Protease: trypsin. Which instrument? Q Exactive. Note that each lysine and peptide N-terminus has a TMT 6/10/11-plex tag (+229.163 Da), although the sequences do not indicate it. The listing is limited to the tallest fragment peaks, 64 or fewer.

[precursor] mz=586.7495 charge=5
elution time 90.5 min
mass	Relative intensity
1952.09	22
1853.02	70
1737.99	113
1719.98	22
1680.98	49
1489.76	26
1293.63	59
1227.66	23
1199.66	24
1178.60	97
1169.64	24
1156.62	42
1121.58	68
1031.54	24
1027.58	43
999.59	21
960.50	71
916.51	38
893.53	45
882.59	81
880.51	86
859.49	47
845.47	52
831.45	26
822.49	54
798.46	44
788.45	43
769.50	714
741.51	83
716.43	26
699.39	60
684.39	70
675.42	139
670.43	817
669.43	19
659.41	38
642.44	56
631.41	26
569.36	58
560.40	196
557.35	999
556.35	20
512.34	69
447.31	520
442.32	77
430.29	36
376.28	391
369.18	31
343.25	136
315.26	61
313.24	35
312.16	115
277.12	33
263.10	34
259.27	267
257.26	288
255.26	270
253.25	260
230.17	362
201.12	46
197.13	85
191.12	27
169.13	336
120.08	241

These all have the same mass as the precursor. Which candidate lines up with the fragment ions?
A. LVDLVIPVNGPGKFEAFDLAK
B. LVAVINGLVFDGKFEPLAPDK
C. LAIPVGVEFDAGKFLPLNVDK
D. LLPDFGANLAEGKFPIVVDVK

Answer A: LVDLVIPVNGPGKFEAFDLAK.

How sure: 90%
Interpreted peaks:
- b3, 557.35
- b4, 670.43
- b5, 769.50
- y2, 447.31
- y1, 376.28
- tag ion, 230.17
- int. PV-28, 169.13
- immonium F, 120.08
- y3, 560.40
- y4, 675.42
- b1, 343.25
- y12, 1737.99
- int. PV, 197.13
- a5, 741.51
- b6, 882.59
- b2, 442.32
- int. PGK, 512.34
- a1, 315.26
- int. GPGK, 569.36
- a4, 642.44
- y5, 822.49
- y11, 1680.98
- int. PGKFEA, 859.49
- y6, 893.53
- int. PGKFE, 788.45
- int. PGKF, 659.41
- y2-17, 430.29
- int. FD, 263.10
- int. FE, 277.12
- y8, 1169.64
- y12-18, 1719.98